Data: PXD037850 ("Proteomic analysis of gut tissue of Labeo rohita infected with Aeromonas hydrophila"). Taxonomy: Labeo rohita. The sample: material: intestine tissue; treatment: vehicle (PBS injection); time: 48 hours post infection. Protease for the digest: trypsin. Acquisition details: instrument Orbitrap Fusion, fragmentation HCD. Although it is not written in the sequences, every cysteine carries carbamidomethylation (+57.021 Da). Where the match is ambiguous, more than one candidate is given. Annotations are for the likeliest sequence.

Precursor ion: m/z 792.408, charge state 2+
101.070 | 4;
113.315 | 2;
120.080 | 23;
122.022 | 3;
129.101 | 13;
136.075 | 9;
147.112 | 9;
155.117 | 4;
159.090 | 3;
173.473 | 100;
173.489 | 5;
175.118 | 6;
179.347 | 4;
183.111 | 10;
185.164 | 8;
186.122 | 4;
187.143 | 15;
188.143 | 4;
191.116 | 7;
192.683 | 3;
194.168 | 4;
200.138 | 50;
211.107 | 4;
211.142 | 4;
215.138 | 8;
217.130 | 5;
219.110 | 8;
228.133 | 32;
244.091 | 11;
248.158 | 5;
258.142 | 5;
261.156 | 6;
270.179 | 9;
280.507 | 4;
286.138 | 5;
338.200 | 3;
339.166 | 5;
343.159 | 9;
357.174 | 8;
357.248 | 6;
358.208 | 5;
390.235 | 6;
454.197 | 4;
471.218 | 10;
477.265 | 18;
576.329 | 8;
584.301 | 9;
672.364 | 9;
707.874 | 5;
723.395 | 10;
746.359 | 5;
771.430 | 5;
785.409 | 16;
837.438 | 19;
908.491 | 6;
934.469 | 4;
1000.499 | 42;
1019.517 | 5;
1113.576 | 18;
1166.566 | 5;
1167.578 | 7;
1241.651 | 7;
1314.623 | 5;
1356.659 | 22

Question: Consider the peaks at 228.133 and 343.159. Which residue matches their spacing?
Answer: The residue mass of aspartate (D) is 115.027, which matches the gap of 115.026.

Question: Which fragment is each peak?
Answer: imm(Q) at 101.070, imm(F) at 120.080, y_1-H2O at 129.101, imm(Y) at 136.075, y_1 at 147.112, a_2 at 200.138, b_2-NH3 at 211.107, b_2 at 228.133, DQ internal at 244.091, y_2 at 248.158, VSA internal at 258.142, b_3 at 343.159, LDQ internal at 357.174, y_4 at 390.235, b_4-NH3 at 454.197, b_4 at 471.218, y_5 at 477.265, y_6 at 576.329, b_5 at 584.301, y_7 at 723.395, y_8 at 837.438, y_9 at 1000.499, y_10 at 1113.576, y_11 at 1241.651, y_12 at 1356.659

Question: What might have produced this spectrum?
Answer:
- NLDQLYNFVSAATK (0.99)

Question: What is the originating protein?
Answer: Plectin isoform X1 (ROHU_037084, A0A498M5E1), residues 542 to 555; it is shared, with other genes numbering 1.

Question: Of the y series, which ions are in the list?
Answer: y1, y2, y4, y5, y6, y7, y8, y9, y10, y11 and y12.

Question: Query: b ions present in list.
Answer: b2, b3, b4 and b5.

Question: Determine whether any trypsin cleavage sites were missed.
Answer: Missed sites: 0.